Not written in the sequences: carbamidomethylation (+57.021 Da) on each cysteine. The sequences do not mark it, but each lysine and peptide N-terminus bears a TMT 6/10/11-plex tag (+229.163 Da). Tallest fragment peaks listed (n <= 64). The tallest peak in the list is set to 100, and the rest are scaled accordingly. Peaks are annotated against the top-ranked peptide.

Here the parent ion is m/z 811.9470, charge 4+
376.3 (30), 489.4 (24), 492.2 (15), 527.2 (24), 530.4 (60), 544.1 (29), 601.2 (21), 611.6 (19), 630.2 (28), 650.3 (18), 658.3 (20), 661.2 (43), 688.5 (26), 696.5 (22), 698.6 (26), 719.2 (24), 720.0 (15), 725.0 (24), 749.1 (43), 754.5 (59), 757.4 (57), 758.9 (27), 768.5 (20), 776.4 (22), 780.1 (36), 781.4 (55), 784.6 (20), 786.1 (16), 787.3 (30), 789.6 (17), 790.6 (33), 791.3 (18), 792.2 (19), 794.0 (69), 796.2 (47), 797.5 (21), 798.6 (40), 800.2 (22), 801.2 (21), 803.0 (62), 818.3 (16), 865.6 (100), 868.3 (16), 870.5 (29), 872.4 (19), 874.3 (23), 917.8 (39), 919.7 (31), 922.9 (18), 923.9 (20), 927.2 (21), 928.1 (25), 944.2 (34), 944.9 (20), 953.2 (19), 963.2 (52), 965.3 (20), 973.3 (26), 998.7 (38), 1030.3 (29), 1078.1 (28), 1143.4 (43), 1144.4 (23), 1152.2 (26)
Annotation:
mz,ion
376.3,y1
489.4,y2
530.4,b3
544.1,b9^2
661.2,b11^2
696.5,b12^2
698.6,y9^2
749.1,y10^2
818.3,b14^2
919.7,b23^3
963.2,y14^2
998.7,y15^2
1152.2,y18^2
Interpretation: RGSVTVLSGYAADEITHCIRPQDIK
Reliability: 65%

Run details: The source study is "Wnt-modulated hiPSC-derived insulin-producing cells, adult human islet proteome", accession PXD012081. Species of origin: Homo sapiens. Digested with trypsin. Which instrument and fragmentation? Orbitrap Fusion and CID. Fragment m/z values are accurate only to about 0.5.